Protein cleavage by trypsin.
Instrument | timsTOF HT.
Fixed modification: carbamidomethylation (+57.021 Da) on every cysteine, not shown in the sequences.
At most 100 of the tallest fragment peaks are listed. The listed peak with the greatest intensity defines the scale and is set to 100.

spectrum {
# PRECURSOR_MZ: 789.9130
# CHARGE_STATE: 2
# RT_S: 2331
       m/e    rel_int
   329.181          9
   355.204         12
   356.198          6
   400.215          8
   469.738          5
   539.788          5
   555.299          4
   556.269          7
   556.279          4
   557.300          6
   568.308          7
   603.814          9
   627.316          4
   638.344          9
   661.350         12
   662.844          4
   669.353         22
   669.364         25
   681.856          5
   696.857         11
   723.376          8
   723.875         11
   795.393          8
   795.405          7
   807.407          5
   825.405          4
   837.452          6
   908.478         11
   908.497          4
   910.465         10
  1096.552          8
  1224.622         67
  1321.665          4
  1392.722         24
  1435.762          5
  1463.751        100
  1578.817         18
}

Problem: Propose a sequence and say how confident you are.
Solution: KAEAPATPAASTQPAAP 99%

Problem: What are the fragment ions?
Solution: 329.181 -> b3; 355.204 -> y4; 400.215 -> b4; 539.788 -> b12-H2O++; 556.269 -> internal-PAASTQ; 568.308 -> b6; 603.814 -> b13-H2O++; 661.350 -> b14++; 669.353 -> b7; 696.857 -> b15++; 723.376 -> b16-H2O++; 723.875 -> b16-NH3++; 795.405 -> y9-H2O; 837.452 -> b9; 908.478 -> b10; 910.465 -> y10; 1096.552 -> b12; 1224.622 -> b13; 1321.665 -> b14; 1392.722 -> b15; 1463.751 -> b16; 1578.817 -> p

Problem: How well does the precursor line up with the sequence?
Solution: Referenced to the computed m/z of 789.9097, the error is +4.1 ppm.